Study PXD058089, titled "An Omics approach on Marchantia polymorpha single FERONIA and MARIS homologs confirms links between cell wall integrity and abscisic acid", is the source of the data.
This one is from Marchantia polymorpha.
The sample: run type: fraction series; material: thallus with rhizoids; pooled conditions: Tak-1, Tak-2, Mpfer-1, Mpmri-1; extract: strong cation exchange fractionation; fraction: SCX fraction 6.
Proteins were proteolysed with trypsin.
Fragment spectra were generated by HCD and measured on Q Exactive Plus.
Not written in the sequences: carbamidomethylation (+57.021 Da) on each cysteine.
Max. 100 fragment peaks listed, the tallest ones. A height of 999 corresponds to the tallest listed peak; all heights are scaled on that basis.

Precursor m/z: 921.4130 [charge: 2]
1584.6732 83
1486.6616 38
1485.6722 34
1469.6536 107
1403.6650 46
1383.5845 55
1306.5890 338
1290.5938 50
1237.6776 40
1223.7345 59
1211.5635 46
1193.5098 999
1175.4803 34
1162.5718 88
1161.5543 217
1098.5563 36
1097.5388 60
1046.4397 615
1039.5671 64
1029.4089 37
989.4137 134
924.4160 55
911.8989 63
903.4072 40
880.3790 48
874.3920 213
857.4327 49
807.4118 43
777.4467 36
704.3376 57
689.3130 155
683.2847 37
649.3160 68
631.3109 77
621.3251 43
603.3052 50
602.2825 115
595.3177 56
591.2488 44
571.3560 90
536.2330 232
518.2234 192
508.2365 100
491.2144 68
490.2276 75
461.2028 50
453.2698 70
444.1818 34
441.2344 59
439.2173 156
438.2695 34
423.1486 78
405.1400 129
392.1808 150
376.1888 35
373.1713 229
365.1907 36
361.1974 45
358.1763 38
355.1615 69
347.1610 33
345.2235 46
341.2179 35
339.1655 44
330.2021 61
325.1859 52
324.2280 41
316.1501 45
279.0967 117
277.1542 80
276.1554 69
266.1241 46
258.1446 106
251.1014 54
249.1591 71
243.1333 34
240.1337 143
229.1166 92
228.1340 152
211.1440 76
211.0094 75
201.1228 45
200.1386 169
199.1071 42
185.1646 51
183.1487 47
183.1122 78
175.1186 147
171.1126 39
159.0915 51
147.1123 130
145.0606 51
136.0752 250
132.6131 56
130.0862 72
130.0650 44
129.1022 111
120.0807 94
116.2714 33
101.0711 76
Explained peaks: y10 (1193.5098), y9 (1046.4397), y11 (1306.5890), Y immonium (136.0752), b5 (536.2330), b4 (373.1713), y7 (874.3920), b5-H2O (518.2234), y3 (439.2173), y5 (689.3130), int. IDY (392.1808), b3-H2O (240.1337), y8 (989.4137), y1 (147.1123), int. DY (279.0967), y4 (602.2825), y1-H2O (129.1022), y12 (1469.6536), b3 (258.1446), a5 (508.2365), F immonium (120.0807), int. ID (229.1166), y13 (1584.6732), int. YI (277.1542), int. SI-H2O (183.1122), b6-H2O (631.3109), Q immonium (101.0711), y1-NH3 (130.0862), int. YI-CO (249.1591), y2 (276.1554), b4-H2O (355.1615), b6 (649.3160), int. SY (251.1014), b2 (145.0606), int. SI (201.1228), int. SID (316.1501), a6 (621.3251), y9-NH3 (1029.4089)
Likeliest peptide: GSIDYIFGN(deam)GQSYYEK, high
Calculated monoisotopic mass: 1840.8156 Da
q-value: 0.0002
Taxon: Marchantia polymorpha
Stretches of unproven order: G1-S2, G10-Q11